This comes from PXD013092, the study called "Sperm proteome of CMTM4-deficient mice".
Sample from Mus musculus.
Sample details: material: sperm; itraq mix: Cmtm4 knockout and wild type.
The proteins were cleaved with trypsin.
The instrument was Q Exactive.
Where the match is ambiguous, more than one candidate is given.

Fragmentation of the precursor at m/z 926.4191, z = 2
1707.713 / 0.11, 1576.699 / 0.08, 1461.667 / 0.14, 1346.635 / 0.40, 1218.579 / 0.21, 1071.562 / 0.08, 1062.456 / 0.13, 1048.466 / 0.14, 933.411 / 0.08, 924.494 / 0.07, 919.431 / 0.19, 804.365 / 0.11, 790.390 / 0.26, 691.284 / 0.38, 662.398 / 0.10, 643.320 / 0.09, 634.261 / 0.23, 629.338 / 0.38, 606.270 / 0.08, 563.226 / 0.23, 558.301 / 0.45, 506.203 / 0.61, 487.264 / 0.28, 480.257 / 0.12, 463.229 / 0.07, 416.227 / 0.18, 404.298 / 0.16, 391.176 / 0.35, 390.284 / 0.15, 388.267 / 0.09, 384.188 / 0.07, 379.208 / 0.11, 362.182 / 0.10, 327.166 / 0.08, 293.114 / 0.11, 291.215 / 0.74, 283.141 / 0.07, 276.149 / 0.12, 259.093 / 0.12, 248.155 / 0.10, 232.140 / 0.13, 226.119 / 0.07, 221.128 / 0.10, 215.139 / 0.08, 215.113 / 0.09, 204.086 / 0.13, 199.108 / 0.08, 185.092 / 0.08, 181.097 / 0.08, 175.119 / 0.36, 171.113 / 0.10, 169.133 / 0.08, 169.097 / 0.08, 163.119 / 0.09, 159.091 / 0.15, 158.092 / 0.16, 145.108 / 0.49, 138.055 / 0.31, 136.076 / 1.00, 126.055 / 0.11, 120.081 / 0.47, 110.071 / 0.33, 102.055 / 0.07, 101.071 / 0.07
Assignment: [+144.1021]-MDDGAGIEEFYTFGR
Estimated probability: 99%
PTMs: an iTRAQ 4-plex tag on the N-terminus
Elemental formula: C79[13C]3H118N19[15N]O27S
Calculated mass: 1850.8267 Da
Backbone bonds with an ion: 14 of 14
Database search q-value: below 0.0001
Source protein: Serine/threonine-protein kinase 33 (Stk33, Q924X7)
Residues: 101-115
Observed mass: 1850.824 Da
Stretches of unproven order: none
Fragment annotation:
1707.713 / 0.11 [?], 1576.699 / 0.08 [y14], 1461.667 / 0.14 [y13], 1346.635 / 0.40 [y12], 1218.579 / 0.21 [y10], 1071.562 / 0.08 [?], 1062.456 / 0.13 [b9], 1048.466 / 0.14 [y8], 933.411 / 0.08 [b8], 924.494 / 0.07 [?], 919.431 / 0.19 [y7], 804.365 / 0.11 [b7], 790.390 / 0.26 [y6], 691.284 / 0.38 [b6], 662.398 / 0.10 [?], 643.320 / 0.09 [y5], 634.261 / 0.23 [b5], 629.338 / 0.38 [?], 606.270 / 0.08 [a5], 563.226 / 0.23 [b4], 558.301 / 0.45 [?], 506.203 / 0.61 [b3], 487.264 / 0.28 [?], 480.257 / 0.12 [y4], 463.229 / 0.07 [y4-NH3], 416.227 / 0.18 [?], 404.298 / 0.16 [?], 391.176 / 0.35 [b2], 390.284 / 0.15 [?], 388.267 / 0.09 [?], 384.188 / 0.07 [?], 379.208 / 0.11 [y3], 362.182 / 0.10 [y3-NH3], 327.166 / 0.08 [?], 293.114 / 0.11 [?], 291.215 / 0.74 [?], 283.141 / 0.07 [?], 276.149 / 0.12 [b1], 259.093 / 0.12 [int(EE)], 248.155 / 0.10 [a1], 232.140 / 0.13 [y2], 226.119 / 0.07 [?], 221.128 / 0.10 [?], 215.139 / 0.08 [?], 215.113 / 0.09 [y2-NH3], 204.086 / 0.13 [?], 199.108 / 0.08 [?], 185.092 / 0.08 [?], 181.097 / 0.08 [?], 175.119 / 0.36 [y1], 171.113 / 0.10 [int(GI)], 169.133 / 0.08 [?], 169.097 / 0.08 [?], 163.119 / 0.09 [?], 159.091 / 0.15 [?], 158.092 / 0.16 [y1-NH3], 145.108 / 0.49 [intact tag], 138.055 / 0.31 [?], 136.076 / 1.00 [imm(Y)], 126.055 / 0.11 [?], 120.081 / 0.47 [imm(F)], 110.071 / 0.33 [?], 102.055 / 0.07 [imm(E)], 101.071 / 0.07 [?]